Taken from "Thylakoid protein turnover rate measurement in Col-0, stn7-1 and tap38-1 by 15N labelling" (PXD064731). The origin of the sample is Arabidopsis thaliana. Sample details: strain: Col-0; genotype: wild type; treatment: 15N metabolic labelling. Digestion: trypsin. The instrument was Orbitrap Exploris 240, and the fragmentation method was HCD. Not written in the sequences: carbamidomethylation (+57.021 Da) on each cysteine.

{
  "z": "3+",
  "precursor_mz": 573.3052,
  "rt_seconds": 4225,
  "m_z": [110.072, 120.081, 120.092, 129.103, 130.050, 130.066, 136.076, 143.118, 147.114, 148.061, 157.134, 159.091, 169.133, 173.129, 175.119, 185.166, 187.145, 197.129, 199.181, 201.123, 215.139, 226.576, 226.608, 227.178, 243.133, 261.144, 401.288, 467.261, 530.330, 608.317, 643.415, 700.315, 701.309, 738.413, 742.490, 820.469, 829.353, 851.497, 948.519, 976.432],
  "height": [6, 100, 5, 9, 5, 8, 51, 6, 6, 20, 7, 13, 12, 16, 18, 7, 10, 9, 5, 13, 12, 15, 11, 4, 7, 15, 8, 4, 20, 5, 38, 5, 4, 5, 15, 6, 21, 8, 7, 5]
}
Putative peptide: IPCQSNEFVLELLR (prob. 0.99)
Modifications: only the fixed ones; Formula: C76H124N20O23S; Theoretical neutral mass: 1716.8869 Da; Precursor error: +4.0 ppm; Explained intensity: 48%; Neutral mass: 1716.894 Da; Order not shown by the fragments: I1-N6
Fragment ions: 120.08 (imm. F); 175.12 (y1+); 199.18 (internal LL-CO); 215.14 (internal LE-CO); 227.18 (internal LL); 243.13 (internal LE); 401.29 (y3+); 530.33 (y4+); 643.42 (y5+); 700.32 (b6+); 742.49 (y6+); 829.35 (b7+); 976.43 (b8+)